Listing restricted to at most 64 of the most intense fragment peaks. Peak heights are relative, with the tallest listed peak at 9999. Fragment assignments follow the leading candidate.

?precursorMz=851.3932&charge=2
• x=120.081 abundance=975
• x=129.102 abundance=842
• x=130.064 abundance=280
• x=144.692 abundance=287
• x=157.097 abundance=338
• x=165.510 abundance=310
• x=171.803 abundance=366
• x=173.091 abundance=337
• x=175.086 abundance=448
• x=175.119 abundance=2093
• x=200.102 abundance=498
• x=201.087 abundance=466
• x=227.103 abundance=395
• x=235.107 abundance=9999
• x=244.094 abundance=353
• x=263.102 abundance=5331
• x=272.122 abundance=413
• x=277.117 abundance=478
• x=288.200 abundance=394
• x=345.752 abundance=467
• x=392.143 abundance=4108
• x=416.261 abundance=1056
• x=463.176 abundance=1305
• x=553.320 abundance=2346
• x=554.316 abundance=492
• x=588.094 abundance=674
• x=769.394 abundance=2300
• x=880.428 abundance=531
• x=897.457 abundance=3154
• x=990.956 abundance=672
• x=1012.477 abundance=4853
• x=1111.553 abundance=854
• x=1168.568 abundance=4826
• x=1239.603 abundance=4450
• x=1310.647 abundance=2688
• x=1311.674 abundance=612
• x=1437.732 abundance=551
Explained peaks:
mz,ion
175.119,y_1
288.200,y_2
416.261,y_3
553.320,y_4
769.394,y_6
897.457,y_7
1012.477,y_8
1111.553,y_9
1168.568,y_10
1239.603,y_11
1310.647,y_12
263.102,b_2
392.143,b_3
463.176,b_4
880.428,y_7-NH3
235.107,a_2
129.102,internal GV-CO
157.097,internal GV
173.091,internal EA-CO
200.102,internal AAG
201.087,internal EA
244.094,internal DQ
272.122,internal EAA
277.117,internal FE
120.081,imm. F
Suggested sequence: DFEAAGVDQSEHQIR
Assignment confidence: very high, 99%
Other candidates: none in contention
Monoisotopic mass: 1700.7754 Da
Mass error: -2.1 ppm
Share of listed intensity explained: 91%
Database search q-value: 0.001

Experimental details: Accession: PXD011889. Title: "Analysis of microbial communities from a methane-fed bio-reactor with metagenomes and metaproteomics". Microbial communities from a methane-fed bioreactor using selenate as the electron acceptor were studied to link community members to methane oxidation and selenate reduction. Metagenomes from biological replicates served as the protein database for metaproteomic detection of expressed proteins. Conditions of this sample: organism: bioreactor microbial community (Methylocystis, Pseudoxanthomonas, Meiothermus); treatment: methane with selenate as electron acceptor. Cleavage enzyme: trypsin. Data were collected with HCD fragmentation on Q Exactive Plus.